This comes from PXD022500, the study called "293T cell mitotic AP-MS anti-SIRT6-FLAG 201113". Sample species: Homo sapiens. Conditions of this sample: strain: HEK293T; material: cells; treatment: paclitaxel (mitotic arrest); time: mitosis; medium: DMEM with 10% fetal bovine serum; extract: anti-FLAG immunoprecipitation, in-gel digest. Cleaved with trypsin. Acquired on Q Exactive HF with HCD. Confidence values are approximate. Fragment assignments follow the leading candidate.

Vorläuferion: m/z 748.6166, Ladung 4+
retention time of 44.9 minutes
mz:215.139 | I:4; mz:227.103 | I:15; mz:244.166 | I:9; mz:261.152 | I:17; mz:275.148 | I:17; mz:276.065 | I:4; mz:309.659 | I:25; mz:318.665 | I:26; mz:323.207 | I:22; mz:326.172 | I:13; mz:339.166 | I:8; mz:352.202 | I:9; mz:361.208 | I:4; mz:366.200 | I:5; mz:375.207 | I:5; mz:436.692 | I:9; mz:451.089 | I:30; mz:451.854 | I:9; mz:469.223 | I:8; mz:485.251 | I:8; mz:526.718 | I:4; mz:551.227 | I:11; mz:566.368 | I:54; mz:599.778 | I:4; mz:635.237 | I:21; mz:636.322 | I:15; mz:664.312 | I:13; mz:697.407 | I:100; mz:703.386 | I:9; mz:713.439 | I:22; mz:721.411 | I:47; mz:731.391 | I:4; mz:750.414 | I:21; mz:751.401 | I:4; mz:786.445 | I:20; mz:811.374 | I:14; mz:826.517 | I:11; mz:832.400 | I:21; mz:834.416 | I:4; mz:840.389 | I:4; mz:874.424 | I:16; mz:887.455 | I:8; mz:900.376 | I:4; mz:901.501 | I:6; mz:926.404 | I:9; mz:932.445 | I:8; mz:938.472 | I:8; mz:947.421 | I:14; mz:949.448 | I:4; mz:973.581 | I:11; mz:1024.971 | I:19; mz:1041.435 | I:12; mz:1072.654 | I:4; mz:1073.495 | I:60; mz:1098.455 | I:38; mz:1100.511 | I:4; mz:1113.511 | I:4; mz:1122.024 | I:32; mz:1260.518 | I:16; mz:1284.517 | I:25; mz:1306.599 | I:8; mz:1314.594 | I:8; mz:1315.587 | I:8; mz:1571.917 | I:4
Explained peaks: 485.251 (y3+) | 832.400 (y6+) | 947.421 (y7+) | 1306.599 (y10+) | 874.424 (y14++) | 1024.971 (y17++) | 1073.495 (y18++) | 1122.024 (y19++) | 275.148 (b5++) | 636.322 (b6+) | 318.665 (b6++) | 375.207 (b7++) | 1113.511 (y19-NH3++) | 309.659 (b6-H2O++) | 731.391 (b7-H2O+) | 366.200 (b7-H2O++) | 834.416 (b16-H2O++) | 326.172 (VEP internal)
Ranking:
- SRPAHSLPPGEDGRVEPYVDFAEFYR - very likely, 90%
PTMs: none
Chemical formula: C135H195N37O41
Calculated mass: 2990.4311 Da
Precursor error: +2.1 ppm
Cleavages seen: 10 of 25
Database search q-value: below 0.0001
Precursor neutral mass: 2990.437 Da
Residues the ladder does not order: S1-H5, G10-D12, G13-E16, P17-V19, F21-E23, F24-R26